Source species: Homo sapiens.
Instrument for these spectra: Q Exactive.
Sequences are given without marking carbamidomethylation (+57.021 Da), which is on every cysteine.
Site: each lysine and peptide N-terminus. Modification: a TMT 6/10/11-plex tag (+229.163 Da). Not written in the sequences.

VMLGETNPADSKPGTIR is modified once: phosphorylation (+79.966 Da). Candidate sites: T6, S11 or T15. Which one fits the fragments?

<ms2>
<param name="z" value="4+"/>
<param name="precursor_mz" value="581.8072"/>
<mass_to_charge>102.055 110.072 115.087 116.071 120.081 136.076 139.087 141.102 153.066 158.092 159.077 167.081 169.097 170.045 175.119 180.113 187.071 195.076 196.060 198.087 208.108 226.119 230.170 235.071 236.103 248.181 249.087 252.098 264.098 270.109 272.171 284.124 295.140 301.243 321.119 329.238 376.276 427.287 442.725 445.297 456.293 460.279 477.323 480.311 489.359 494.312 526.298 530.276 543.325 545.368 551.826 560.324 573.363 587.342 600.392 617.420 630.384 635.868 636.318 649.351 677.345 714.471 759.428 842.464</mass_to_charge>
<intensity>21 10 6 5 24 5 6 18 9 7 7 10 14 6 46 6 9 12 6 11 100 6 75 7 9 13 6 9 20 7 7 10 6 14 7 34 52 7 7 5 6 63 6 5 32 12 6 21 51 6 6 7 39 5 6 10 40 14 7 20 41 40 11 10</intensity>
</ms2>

Result: site T6, VMLGET[Phospho]NPADSKPGTIR. Ion evidence (y7^2+ at 494.312, y8^2+ at 551.826 and y10^2+ at 635.868) fits T6, not S11. The ion evidence from y7^2+ at 494.312, y5 at 543.325 and y10^2+ at 635.868 matches a modified T6 and not a modification on T15.

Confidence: very high
Fragment matches: Imm-E 102.055; y1-17 158.092; y1 175.119; whole tag 230.170; internal PAD 284.124; a1 301.243; b1 329.238; b2 460.279; y7^2+ 494.312; y5-17 526.298; y5 543.325; a3 545.368; y8^2+ 551.826; internal DSK 560.324; b3 573.363; y9^2+ 587.342; b4 630.384; y10^2+ 635.868; b5 759.428; b6-98 842.464